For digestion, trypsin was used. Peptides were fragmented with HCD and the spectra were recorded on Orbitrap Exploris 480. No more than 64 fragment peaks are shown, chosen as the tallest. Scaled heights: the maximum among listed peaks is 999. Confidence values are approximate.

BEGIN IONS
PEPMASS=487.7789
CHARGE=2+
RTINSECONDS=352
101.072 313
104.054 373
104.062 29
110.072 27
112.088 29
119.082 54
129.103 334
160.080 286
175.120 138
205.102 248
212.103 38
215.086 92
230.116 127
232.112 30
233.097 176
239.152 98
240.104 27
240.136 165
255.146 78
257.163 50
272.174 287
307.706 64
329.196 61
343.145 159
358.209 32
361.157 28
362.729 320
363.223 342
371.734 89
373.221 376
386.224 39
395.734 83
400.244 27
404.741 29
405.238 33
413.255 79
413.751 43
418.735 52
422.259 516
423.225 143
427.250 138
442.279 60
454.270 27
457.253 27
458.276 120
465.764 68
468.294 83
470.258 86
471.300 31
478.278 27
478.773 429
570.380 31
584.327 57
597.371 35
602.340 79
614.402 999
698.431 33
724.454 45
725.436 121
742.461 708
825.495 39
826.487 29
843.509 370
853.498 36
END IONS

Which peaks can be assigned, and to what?
175.120: y1 +R, 272.174: y2 +P, 373.221: y3 +T, 614.402: y5 +KL, 307.706: y5++, 742.461: y6 +Q, 371.734: y6++, 843.509: y7 +T, 422.259: y7++, 233.097: b2 +MT, 361.157: b3 +Q, 602.340: b5 +KL, 255.146: y2-NH3, 468.294: y4-H2O, 597.371: y5-NH3, 724.454: y6-H2O, 725.436: y6-NH3, 362.729: y6-H2O++, 363.223: y6-NH3++, 825.495: y7-H2O, 826.487: y7-NH3, 413.255: y7-H2O++, 215.086: b2-H2O, 343.145: b3-H2O, 584.327: b5-H2O, 205.102: a2, 478.773: p-H2O++, 212.103: internal TQ-H2O, 230.116: internal TQ, 257.163: internal QK, 358.209: internal TQK, 101.072: imm(Q), 104.054: imm(M), 112.088: imm(R-NH3)

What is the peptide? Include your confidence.
MTQKLTPR
Est. probability: 0.99

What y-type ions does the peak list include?
y1, y2, y3, y5, y6 and y7.